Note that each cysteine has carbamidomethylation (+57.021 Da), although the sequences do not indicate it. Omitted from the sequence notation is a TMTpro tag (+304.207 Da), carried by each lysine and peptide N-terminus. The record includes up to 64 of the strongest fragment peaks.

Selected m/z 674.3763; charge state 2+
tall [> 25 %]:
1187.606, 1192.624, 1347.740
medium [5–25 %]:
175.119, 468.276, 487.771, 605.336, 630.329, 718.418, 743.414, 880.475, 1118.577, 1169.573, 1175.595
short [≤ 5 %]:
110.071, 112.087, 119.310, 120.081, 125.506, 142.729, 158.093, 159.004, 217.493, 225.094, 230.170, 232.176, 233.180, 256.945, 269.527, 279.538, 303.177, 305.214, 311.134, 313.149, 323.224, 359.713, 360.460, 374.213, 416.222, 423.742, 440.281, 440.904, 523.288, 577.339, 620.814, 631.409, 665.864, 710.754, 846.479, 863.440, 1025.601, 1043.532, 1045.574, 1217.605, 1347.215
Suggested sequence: YHIQQAQR
Confidence: almost certain
Mods: only the fixed ones; Precursor error: +0.1 ppm; Bonds covered: 7 of 7; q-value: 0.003
Ions assigned: immonium H (110.071), immonium R-NH3 (112.087), y1-NH3 (158.093), y1 (175.119), y2 (303.177), intact tag (305.214), y3 (374.213), b4++ (423.742), a1 (440.281), b1 (468.276), b5++ (487.771), b6++ (523.288), a2 (577.339), b2 (605.336), y5 (630.329), p-NH3++ (665.864), b3 (718.418), y6 (743.414), b4 (846.479), y7-NH3 (863.440), y7 (880.475), b6 (1045.574), p (1347.740)

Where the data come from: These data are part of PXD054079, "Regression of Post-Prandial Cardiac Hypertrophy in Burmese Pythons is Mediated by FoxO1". Material from Python bivittatus was analysed. Recorded for this sample: material: heart ventricle tissue; mixed: pooled feeding timepoints (TMT multiplex). Cleavage enzyme: trypsin. Spectra from Q Exactive HF-X. Note that fragments of known charge are reported as if singly charged.